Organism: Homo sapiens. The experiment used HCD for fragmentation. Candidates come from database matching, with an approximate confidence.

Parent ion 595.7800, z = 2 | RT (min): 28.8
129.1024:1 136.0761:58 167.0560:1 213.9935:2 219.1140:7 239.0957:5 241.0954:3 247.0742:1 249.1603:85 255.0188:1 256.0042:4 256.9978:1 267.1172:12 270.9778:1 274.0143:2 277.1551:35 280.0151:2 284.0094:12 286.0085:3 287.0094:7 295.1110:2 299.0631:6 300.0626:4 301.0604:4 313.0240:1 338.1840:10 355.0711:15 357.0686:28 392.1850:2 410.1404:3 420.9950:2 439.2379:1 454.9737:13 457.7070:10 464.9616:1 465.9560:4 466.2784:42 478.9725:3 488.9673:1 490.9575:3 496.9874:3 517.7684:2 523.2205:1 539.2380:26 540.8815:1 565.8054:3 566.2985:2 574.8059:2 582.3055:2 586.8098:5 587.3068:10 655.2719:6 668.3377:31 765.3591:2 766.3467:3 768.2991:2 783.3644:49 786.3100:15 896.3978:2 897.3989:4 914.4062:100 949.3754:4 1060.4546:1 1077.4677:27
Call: IYMDSDYRK
Chance of being right: 99%
Formula: C52H79N13O17S
Monoisotopic mass: 1189.5438 Da
Cleavages seen: 5 of 8
Species: Homo sapiens
Observed mass: 1189.545 Da
What each peak is:
m/z 129.1024: y1-H2O
m/z 136.0761: Y immonium
m/z 247.0742: int MD
m/z 249.1603: a2
m/z 267.1172: int YM-CO
m/z 277.1551: b2
m/z 295.1110: int YM
m/z 392.1850: y6++
m/z 410.1404: int YMD
m/z 457.7070: y7++
m/z 466.2784: y3
m/z 523.2205: b4
m/z 539.2380: y8++
m/z 668.3377: y5
m/z 765.3591: y6-H2O
m/z 783.3644: y6
m/z 896.3978: y7-H2O
m/z 914.4062: y7
m/z 1077.4677: y8